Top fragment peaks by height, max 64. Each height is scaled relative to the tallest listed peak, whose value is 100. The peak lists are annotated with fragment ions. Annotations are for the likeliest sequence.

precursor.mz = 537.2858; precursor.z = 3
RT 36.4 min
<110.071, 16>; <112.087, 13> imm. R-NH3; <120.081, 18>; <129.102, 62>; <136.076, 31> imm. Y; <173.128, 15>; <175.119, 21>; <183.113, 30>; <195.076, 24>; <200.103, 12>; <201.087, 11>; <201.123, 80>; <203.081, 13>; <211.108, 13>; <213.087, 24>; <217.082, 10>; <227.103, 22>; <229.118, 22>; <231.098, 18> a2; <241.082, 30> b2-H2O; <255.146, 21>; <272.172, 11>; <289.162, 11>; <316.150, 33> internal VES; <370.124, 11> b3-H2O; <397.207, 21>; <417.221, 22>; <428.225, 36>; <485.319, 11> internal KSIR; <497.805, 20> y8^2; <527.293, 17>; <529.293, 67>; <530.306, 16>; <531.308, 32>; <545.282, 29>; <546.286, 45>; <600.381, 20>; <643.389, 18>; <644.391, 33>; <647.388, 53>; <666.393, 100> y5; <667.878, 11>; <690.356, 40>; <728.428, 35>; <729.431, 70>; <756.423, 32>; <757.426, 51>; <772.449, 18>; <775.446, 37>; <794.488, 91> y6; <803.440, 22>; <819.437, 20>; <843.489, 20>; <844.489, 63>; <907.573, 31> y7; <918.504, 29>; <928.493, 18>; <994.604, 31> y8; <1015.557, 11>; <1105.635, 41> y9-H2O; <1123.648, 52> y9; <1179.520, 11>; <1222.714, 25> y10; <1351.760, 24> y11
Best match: EEEVESLKSIRKY
Confidence: 0.99
Elemental formula: C70H116N18O25; Calculated mass: 1608.8359 Da; Share of listed intensity explained: 30%; From protein: Pantothenate kinase 2, mitochondrial (PANK2, Q9BZ23); Position in protein: 239-251; Organism: Homo sapiens; Precursor neutral mass: 1608.836 Da
Probable second peptide in the scan: RVGDVYIPR, 2+, precursor 537.81. Ions: 175.119 y1 | 272.172 y2 | 428.225 b4 | 527.293 b5 | 647.388 y5 | 690.356 b6 | 803.440 b7 | 819.437 y7 | 918.504 y8

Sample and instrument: Species sampled: Homo sapiens. Frozen tumor tissue homogenized in CHAPS lysis buffer; MHC I complexes immunoprecipitated with W6/32 antibody beads, acid-eluted, peptides desalted on C18 stage tips; label-free nanoLC-MS/MS (C18, positive mode) on Q Exactive HF or Orbitrap Exploris 480. Keep in mind that nobody digested this sample with a protease before measuring it.